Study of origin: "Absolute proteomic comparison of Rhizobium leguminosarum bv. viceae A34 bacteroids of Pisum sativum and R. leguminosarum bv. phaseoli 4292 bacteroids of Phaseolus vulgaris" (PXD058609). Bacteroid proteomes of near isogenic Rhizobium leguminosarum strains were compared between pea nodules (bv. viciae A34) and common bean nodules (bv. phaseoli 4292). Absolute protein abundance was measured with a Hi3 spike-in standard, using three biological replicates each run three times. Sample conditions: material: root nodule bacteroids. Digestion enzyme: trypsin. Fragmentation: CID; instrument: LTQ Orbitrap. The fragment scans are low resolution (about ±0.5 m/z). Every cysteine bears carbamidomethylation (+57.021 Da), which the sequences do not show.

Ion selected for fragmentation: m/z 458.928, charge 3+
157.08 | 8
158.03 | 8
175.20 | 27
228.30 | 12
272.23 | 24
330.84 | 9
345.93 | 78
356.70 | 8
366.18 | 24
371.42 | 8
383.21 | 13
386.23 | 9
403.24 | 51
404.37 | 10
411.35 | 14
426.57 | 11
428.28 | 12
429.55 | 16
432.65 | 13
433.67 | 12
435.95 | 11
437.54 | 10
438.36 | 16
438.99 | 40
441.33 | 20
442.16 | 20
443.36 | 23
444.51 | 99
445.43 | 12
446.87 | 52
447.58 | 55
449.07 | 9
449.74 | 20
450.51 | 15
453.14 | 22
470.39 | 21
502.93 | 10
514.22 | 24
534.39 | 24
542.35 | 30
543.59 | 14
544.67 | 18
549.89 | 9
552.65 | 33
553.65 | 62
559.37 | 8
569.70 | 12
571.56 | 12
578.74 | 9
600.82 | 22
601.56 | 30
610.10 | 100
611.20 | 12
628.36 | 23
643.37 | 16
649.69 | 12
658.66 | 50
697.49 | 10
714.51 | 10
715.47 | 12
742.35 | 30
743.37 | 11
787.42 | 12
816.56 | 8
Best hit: RLTVTGSTMRPR (prob. 99%)
Modifications: none | Intensity explained: 28% | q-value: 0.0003 | Measured neutral mass: 1373.762 Da
Annotated peaks:
157.08 | 8 (n/a)
158.03 | 8 (n/a)
175.20 | 27 (y1)
228.30 | 12 (n/a)
272.23 | 24 (y2)
330.84 | 9 (n/a)
345.93 | 78 (n/a)
356.70 | 8 (n/a)
366.18 | 24 (n/a)
371.42 | 8 (b3)
383.21 | 13 (n/a)
386.23 | 9 (n/a)
403.24 | 51 (n/a)
404.37 | 10 (n/a)
411.35 | 14 (n/a)
426.57 | 11 (n/a)
428.28 | 12 (y3)
429.55 | 16 (n/a)
432.65 | 13 (n/a)
433.67 | 12 (n/a)
435.95 | 11 (n/a)
437.54 | 10 (n/a)
438.36 | 16 (n/a)
438.99 | 40 (n/a)
441.33 | 20 (n/a)
442.16 | 20 (n/a)
443.36 | 23 (n/a)
444.51 | 99 (n/a)
445.43 | 12 (n/a)
446.87 | 52 (n/a)
447.58 | 55 (n/a)
449.07 | 9 (n/a)
449.74 | 20 (n/a)
450.51 | 15 (n/a)
453.14 | 22 (n/a)
470.39 | 21 (b4)
502.93 | 10 (y9^2)
514.22 | 24 (n/a)
534.39 | 24 (n/a)
542.35 | 30 (y4-NH3)
543.59 | 14 (n/a)
544.67 | 18 (n/a)
549.89 | 9 (n/a)
552.65 | 33 (b10^2)
553.65 | 62 (y10^2)
559.37 | 8 (y4)
569.70 | 12 (n/a)
571.56 | 12 (n/a)
578.74 | 9 (n/a)
600.82 | 22 (b11^2 or y11-H2O^2)
601.56 | 30 (n/a)
610.10 | 100 (y11^2)
611.20 | 12 (n/a)
628.36 | 23 (b6)
643.37 | 16 (n/a)
649.69 | 12 (n/a)
658.66 | 50 (n/a)
697.49 | 10 (n/a)
714.51 | 10 (n/a)
715.47 | 12 (b7)
742.35 | 30 (n/a)
743.37 | 11 (n/a)
787.42 | 12 (n/a)
816.56 | 8 (b8)